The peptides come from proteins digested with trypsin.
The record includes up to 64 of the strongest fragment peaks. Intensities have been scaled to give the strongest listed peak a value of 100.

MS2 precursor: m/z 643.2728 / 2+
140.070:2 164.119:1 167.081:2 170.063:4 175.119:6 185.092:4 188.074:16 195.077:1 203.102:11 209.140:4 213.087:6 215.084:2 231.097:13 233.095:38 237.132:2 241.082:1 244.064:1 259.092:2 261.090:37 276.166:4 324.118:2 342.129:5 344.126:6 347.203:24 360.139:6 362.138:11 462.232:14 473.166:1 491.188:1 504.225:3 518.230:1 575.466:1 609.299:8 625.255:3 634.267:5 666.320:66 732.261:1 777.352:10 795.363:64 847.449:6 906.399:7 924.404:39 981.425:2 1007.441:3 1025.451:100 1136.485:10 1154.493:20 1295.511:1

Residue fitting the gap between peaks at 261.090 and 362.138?
The spacing comes out at 101.048. That corresponds to threonine (T), residue mass 101.048.

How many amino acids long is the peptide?
A total of 11 residues.

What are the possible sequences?
METEEGFDATR (99%)

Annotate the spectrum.
175.119 is y1+; 203.102 is internal ET-CO; 213.087 is internal ET-H2O; 231.097 is internal ET; 233.095 is a2+; 241.082 is internal EE-H2O; 259.092 is internal EE; 261.090 is b2+; 276.166 is y2+; 342.129 is internal ETE-H2O; 344.126 is b3-H2O+; 347.203 is y3+; 360.139 is internal ETE; 362.138 is b3+; 462.232 is y4+; 473.166 is b4-H2O+; 504.225 is y9-H2O++; 609.299 is y5+; 634.267 is p-H2O++; 666.320 is y6+; 777.352 is y7-H2O+; 795.363 is y7+; 906.399 is y8-H2O+; 924.404 is y8+; 1007.441 is y9-H2O+; 1025.451 is y9+; 1136.485 is y10-H2O+; 1154.493 is y10+

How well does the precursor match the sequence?
That is an error of +1.4 ppm, since the calculated m/z is 643.2719.

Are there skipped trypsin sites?
No site was missed.